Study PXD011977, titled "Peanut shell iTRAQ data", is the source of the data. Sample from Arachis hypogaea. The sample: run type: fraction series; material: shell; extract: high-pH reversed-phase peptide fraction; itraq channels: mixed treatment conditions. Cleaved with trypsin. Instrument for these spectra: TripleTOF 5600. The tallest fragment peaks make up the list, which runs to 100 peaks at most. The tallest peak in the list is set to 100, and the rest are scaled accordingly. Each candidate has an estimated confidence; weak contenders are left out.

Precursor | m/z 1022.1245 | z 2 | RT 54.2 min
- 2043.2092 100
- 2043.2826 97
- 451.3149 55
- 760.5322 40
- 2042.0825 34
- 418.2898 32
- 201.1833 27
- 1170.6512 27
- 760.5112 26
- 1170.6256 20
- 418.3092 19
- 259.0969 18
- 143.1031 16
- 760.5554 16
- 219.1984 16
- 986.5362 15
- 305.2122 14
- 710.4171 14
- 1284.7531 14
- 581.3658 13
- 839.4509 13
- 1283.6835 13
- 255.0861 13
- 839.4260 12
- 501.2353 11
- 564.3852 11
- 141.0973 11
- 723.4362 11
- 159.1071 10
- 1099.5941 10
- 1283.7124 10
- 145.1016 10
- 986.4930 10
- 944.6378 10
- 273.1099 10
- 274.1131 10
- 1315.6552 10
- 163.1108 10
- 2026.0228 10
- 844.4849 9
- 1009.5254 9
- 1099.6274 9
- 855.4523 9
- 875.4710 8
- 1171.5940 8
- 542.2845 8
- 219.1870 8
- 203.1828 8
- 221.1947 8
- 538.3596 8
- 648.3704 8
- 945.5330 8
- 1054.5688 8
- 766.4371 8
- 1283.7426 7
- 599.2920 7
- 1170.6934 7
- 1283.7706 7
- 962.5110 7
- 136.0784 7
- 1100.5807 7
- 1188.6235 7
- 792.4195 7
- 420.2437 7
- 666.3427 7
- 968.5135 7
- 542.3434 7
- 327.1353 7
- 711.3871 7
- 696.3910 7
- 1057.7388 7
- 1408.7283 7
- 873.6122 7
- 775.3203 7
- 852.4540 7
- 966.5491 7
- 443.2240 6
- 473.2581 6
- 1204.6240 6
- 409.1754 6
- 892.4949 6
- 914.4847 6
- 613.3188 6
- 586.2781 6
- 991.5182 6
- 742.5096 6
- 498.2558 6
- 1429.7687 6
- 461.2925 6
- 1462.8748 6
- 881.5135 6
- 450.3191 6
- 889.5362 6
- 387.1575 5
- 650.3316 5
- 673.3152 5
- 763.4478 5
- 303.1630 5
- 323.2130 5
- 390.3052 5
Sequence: (itraq8)-IYEEFLAIPVIK(itraq8) 99%
PTMs: an iTRAQ 8-plex tag on the N-terminus and an iTRAQ 8-plex tag on K12
Calculated mass: 2042.2277 Da
Precursor mass error: +3.3 ppm
Backbone bonds with an ion: 8 of 11
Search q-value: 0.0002
Protein: proline--tRNA ligase (Ahy_B06g080798, A0A444YJ19)
Location: 209-220
Taxon: Arachis hypogaea
Order not fixed by the main ion series: P9-I11
Peaks accounted for: 451.3149 is y(1); 760.5322 is y(4); 873.6122 is y(5); 944.6378 is y(6); 1057.7388 is y(7); 1462.8748 is y(10); 418.2898 is b(1); 581.3658 is b(2); 839.4509 is b(4); 1099.5941 is b(6); 1170.6256 is b(7); 1283.7124 is b(8); 742.5096 is y(4)-H2O; 723.4362 is y(10)-NH3++; 968.5135 is b(5)-H2O; 390.3052 is a(1); 136.0784 is imm(Y); 305.2122 is cleaved tag